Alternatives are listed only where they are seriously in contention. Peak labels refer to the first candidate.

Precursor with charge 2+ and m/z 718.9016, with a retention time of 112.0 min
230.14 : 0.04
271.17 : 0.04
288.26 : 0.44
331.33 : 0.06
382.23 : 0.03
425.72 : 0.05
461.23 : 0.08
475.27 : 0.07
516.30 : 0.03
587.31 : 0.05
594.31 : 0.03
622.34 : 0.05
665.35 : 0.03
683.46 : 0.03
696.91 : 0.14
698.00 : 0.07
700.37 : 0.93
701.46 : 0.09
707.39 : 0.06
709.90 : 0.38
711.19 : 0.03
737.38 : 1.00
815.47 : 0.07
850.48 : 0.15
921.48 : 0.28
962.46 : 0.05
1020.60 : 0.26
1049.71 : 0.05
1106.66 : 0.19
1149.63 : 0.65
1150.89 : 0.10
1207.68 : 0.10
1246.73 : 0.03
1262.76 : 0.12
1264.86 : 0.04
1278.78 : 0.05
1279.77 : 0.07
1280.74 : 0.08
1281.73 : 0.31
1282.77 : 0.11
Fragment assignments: 288.26 y2; 516.30 y4; 587.31 y5; 700.37 y6; 815.47 y7; 962.46 y8; 1049.71 y9; 1106.66 y10; 331.33 b1; 475.27 b3; 622.34 b4; 737.38 b5; 850.48 b6; 921.48 b7; 1020.60 b8; 1149.63 b9; 1262.76 b10; 271.17 y2-17; 683.46 y6-17; 594.31 a4; 709.90 p-18^2+; 701.46 y6 isotope
What it could be:
1) (tmt)-TGSFDLAVELR, probability 99%
Molecular formula: C61[13C]4H106N15[15N]O20
Precursor mass error: +0.9 ppm
Bond coverage: 10 of 10
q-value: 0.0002
From protein: Uncharacterized protein (PAPYR_5081, A0ABQ8UQP4)
Protein's organism: Paratrimastix pyriformis
Precursor neutral mass: 1435.789 Da
Order taken from the database: none

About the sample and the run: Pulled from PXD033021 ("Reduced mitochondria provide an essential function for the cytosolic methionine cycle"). Sample organism: Paratrimastix pyriformis. The proteins had been digested by trypsin. Fragmentation: CID; instrument: Orbitrap Fusion. Fragment masses are of low resolution, good to about 0.5 m/z.